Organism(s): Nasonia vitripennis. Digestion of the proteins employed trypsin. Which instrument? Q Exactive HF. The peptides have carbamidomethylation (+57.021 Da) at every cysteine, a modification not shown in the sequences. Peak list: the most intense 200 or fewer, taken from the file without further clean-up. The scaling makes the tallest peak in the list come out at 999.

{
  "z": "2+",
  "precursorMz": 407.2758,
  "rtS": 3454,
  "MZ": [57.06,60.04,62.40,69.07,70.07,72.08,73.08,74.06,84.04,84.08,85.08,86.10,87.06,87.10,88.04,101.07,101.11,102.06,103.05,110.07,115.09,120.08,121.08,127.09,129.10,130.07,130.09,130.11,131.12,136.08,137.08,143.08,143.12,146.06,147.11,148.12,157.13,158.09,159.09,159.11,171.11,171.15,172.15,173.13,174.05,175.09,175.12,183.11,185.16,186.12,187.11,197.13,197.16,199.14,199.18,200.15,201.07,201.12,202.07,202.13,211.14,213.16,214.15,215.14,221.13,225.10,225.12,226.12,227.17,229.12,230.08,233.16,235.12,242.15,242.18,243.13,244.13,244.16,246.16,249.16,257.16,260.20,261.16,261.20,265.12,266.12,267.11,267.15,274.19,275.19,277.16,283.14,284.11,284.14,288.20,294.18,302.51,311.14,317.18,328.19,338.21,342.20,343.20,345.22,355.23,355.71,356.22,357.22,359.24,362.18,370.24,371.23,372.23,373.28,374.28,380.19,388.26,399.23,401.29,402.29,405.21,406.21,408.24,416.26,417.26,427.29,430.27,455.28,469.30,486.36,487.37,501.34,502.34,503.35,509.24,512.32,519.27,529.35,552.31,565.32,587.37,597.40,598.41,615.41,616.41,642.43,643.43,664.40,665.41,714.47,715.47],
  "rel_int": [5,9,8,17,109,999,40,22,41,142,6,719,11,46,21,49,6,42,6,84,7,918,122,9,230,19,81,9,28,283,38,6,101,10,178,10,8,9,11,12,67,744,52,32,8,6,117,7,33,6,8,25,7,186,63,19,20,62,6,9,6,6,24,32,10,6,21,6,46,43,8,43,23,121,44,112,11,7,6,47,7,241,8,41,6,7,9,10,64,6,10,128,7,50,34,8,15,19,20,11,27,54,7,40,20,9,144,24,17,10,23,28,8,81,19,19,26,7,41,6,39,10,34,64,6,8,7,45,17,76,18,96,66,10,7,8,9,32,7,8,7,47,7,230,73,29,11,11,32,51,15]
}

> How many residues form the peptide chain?
7 amino acid residues.

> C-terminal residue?
Lysine, symbol K.

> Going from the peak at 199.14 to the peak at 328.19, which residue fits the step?
The interval measures 129.05 and matches glutamate (E), residue mass 129.04.

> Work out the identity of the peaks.
147.11 = y1 +K, 260.20 = y2 +L, 373.28 = y3 +L, 486.36 = y4 +L, 615.41 = y5 +E, 714.47 = y6 +V, 199.14 = b2 +VV, 328.19 = b3 +E, 129.10 = y1-H2O, 130.09 = y1-NH3, 242.18 = y2-H2O, 597.40 = y5-H2O, 171.15 = a2, 199.18 = int LL-CO, 201.12 = int VE-CO, 215.14 = int EL-CO, 225.12 = int EL-H2O, 227.17 = int LL, 229.12 = int VE, 243.13 = int EL, 338.21 = int ELL-H2O, 342.20 = int VEL, 356.22 = int ELL, 455.28 = int VELL, 469.30 = int ELLL, 72.08 = imm(V), 84.04 = imm(E-H2O), 84.08 = imm(K-NH3), 86.10 = imm(L/I), 101.11 = imm(K), 102.06 = imm(E), 73.08 = imm(V)+i, 85.08 = imm(K-NH3)+i, 87.10 = imm(L/I)+i, 130.11 = y1-H2O+i, 148.12 = y1+i, 172.15 = a2+i, 200.15 = b2+i, 202.13 = int VE-CO+i, 244.13 = int EL+i, 261.20 = y2+i, 357.22 = int ELL+i, 374.28 = y3+i, 487.37 = y4+i, 616.41 = y5+i, 715.47 = y6+i

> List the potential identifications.
1) VVELLLK (prob. 98%)

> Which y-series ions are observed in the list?
y1, y2, y3, y4, y5 and y6.

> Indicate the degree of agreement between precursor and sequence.
The m/z calculates to 407.2758, so the error is -0.1 ppm.